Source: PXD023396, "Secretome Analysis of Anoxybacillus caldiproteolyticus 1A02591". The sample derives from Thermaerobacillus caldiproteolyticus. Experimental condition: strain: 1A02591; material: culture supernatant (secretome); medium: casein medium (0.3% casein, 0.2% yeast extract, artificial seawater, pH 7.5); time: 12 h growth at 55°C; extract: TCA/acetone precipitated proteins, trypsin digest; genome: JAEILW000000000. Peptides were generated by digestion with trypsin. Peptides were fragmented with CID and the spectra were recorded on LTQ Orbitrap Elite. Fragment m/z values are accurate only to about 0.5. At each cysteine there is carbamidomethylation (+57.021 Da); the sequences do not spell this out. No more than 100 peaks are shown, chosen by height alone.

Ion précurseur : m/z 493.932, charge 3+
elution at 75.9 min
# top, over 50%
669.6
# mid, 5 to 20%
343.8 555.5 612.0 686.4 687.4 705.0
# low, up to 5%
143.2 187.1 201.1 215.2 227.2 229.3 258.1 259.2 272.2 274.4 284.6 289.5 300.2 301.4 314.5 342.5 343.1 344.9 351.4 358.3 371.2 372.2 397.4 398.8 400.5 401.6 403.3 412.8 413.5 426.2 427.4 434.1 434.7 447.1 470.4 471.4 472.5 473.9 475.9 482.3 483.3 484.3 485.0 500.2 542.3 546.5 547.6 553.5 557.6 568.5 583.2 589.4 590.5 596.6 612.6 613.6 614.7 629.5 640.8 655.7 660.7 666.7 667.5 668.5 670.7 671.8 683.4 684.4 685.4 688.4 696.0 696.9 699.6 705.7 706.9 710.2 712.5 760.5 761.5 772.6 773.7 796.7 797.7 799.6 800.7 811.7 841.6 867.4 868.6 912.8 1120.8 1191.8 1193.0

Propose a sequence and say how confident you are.
AADIELALDAAHAAK
Confidence: 0.99

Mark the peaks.
m/z 555.5: y11++
m/z 612.0: y12++
m/z 669.6: y13++
m/z 705.0: y14++
m/z 258.1: b3

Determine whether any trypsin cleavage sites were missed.
No missed sites.